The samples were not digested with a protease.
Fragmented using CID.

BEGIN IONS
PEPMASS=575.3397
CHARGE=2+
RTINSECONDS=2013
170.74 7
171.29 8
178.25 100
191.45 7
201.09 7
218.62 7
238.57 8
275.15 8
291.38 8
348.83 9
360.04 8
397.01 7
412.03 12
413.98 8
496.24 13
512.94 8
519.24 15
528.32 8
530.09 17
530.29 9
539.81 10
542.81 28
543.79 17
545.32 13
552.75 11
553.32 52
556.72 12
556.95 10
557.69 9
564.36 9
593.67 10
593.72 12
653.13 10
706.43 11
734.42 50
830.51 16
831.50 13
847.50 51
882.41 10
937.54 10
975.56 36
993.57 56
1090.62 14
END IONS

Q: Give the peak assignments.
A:
mz,ion
706.43,a(6)
734.42,b(6)
830.51,y(7)
847.50,b(7)
975.56,b(8)
993.57,y(8)

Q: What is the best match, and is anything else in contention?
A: RYITTVIQR (prob. 99%)

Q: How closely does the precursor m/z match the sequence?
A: By calculation the m/z is 575.3406, which means an error of -1.5 ppm.

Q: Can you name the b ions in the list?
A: b6, b7 and b8.

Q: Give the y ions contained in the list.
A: y7 and y8.

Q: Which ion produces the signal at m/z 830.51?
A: Ion y(7) is the peak at m/z 830.51: the last 7 residues (ITTVIQR), charge 1+.